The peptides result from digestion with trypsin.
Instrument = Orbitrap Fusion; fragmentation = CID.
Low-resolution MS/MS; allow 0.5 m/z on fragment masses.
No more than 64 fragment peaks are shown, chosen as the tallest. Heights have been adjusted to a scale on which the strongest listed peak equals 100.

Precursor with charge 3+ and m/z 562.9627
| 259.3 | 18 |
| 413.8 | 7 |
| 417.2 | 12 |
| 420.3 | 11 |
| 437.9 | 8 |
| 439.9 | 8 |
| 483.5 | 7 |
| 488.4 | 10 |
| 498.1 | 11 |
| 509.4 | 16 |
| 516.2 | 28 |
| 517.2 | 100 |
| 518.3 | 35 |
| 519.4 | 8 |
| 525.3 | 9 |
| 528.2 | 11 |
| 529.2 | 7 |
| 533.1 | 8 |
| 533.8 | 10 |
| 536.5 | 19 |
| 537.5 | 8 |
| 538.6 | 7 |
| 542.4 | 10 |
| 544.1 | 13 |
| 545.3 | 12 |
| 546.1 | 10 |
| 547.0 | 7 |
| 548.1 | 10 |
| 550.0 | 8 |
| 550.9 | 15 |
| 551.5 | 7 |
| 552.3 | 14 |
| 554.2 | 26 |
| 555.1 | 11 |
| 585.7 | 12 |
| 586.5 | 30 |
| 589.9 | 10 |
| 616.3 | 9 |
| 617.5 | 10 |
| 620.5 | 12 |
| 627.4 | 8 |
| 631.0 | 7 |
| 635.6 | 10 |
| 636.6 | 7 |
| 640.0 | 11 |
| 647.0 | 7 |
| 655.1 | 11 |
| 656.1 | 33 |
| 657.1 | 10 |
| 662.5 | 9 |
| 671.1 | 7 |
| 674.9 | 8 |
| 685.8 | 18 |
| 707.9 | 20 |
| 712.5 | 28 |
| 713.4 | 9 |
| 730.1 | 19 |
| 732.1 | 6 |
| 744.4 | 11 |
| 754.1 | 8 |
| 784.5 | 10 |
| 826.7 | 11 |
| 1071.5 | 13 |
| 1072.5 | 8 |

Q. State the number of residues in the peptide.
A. 16 residues in total.

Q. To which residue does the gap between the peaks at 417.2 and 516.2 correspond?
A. For a gap of 99.0, the match is valine (V), with residue mass 99.1.

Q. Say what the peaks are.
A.
- 517.2: y5
- 518.3: y5+i
- 586.5: y11^2
- 516.2: b5
- 536.5: b10^2
- 259.3: y5^2
- 685.8: y13^2
- 1071.5: b10
- 417.2: b4
- 585.7: b11^2
- 420.3: y4
- 744.4: y7
- 616.3: y6
- 1072.5: b10+i

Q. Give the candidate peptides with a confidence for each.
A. GMEVVDQIAQVPTGSR (99%)

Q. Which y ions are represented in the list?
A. y4, y5, y6, y7, y11 and y13.

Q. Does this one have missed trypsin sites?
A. None were missed.